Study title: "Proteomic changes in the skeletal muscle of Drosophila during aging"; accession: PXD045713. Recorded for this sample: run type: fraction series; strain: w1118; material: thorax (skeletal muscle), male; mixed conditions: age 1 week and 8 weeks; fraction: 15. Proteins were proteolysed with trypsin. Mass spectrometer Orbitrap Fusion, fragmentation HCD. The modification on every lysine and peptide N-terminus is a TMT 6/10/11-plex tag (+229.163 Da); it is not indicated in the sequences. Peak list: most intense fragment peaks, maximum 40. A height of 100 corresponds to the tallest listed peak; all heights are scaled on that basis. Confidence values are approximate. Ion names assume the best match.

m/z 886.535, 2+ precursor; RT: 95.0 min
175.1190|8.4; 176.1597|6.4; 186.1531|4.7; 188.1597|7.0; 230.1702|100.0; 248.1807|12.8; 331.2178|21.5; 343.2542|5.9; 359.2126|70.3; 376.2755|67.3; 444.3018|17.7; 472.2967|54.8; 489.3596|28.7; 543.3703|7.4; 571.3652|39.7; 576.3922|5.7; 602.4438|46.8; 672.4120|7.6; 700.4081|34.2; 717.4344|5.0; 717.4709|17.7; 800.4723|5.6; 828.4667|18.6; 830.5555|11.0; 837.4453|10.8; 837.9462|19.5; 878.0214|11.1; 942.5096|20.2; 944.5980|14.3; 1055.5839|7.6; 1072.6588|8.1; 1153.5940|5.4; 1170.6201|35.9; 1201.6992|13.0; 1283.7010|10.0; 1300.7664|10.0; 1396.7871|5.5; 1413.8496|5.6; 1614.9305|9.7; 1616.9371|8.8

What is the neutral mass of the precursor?
1771.055 Da, obtained as 2 × (m/z − 1.00728).

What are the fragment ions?
376.28	y1 +K
489.36	y2 +L
602.44	y3 +L
717.47	y4 +D
830.56	y5 +L
944.60	y6 +N
1072.66	y7 +Q
1201.70	y8 +E
1300.77	y9 +V
1413.85	y10 +I
359.21	b1 +E
472.30	b2 +I
571.37	b3 +V
700.41	b4 +E
828.47	b5 +Q
942.51	b6 +N
1055.58	b7 +L
1170.62	b8 +D
1283.70	b9 +L
1396.79	b10 +L
1153.59	b8-NH3
331.22	a1
444.30	a2
543.37	a3
672.41	a4
800.47	a5
878.02	precursor-NH3++
230.17	whole tag

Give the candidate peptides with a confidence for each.
EIVEQNLDLLK (confident)